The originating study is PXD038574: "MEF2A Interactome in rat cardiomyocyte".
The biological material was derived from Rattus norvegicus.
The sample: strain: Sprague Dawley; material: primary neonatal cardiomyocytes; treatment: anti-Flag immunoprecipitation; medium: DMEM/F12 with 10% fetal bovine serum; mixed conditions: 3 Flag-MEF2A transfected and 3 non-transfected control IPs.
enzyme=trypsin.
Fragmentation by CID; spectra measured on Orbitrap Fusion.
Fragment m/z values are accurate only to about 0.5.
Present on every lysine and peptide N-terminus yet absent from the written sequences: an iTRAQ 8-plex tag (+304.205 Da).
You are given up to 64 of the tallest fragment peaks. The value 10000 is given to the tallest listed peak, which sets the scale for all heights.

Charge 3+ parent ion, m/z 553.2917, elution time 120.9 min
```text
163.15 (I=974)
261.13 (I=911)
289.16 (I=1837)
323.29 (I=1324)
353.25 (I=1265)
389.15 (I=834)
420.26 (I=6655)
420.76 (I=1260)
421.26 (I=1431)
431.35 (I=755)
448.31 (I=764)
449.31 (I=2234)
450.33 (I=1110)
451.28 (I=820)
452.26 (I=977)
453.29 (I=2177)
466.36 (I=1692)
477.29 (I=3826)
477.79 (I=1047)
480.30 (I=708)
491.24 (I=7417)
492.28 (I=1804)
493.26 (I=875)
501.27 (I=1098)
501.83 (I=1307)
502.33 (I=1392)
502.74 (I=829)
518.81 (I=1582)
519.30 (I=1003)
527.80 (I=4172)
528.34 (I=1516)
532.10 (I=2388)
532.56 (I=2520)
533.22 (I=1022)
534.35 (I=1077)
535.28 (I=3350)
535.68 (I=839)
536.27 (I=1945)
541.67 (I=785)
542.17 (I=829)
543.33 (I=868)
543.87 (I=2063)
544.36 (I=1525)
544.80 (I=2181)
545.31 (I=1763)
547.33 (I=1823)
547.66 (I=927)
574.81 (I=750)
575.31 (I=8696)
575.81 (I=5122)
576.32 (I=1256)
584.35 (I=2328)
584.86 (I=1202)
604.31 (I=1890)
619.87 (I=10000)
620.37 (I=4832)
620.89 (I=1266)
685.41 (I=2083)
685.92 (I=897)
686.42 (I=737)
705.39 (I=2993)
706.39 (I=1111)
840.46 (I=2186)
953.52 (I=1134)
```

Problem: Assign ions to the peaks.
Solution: 289.16 -> y2, 353.25 -> y6 2+, 420.26 -> y3, 452.26 -> b1, 477.29 -> b6 2+, 491.24 -> y4, 492.28 -> y4 isotope, 518.81 -> b7-H2O 2+, 527.80 -> b7 2+, 535.28 -> b2-H2O, 547.33 -> precursor-H2O 3+, 575.31 -> b8-H2O 2+, 584.35 -> b8 2+, 604.31 -> y5, 619.87 -> b9 2+, 685.41 -> b10 2+, 705.39 -> y6, 706.39 -> y6 isotope, 840.46 -> b5, 953.52 -> b6

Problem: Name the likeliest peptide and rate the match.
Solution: FTTDAITLAMNR
Assignment confidence: 99%
Alternative assignments: n/a

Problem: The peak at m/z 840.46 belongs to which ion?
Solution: Identity of m/z 840.46: b5 - the first 5 residues (FTTDA), charge 1+.

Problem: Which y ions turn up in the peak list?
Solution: y2, y3, y4, y5 and y6.